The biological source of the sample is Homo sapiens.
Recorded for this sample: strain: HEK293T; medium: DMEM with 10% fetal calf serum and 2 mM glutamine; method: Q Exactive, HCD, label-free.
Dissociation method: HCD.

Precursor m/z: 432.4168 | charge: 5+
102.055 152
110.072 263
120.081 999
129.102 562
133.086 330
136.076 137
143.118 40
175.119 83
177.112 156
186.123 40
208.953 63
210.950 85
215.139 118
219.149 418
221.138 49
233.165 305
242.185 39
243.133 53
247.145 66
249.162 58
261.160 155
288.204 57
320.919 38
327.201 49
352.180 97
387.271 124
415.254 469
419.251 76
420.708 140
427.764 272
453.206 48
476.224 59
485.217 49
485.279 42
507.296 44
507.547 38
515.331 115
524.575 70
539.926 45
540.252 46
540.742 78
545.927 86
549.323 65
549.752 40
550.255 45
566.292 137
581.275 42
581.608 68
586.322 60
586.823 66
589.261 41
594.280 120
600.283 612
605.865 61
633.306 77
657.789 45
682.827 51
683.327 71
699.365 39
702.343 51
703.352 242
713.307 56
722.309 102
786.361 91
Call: LFVGGIKEDTEEHHLRDY
Chance of being right: 0.50
Next best: IFVGGIKEDTEEHHLRDY (confidence 0.50)
Measured neutral mass: 2157.048 Da
Fragment annotation for the leading candidate: E immonium 102.055, H immonium 110.072, F immonium 120.081, Y immonium 136.076, internal-FV-CO 219.149, a2+ 233.165, internal-IK 242.185, internal-FV 247.145, b2+ 261.160, internal-VGGI 327.201, y5++ 352.180, y6++ 420.708, y3+ 453.206, y7-H2O++ 476.224, y12+++ 524.575, y8-H2O++ 540.742, y8++ 549.752, y8++ 13C 550.255, y4+ 566.292, y14+++ 581.275, y14+++ 13C 581.608, y16+++ 633.306, y10++ 657.789, y5+ 703.352, y11-H2O++ 713.307, y11++ 722.309, y12++ 786.361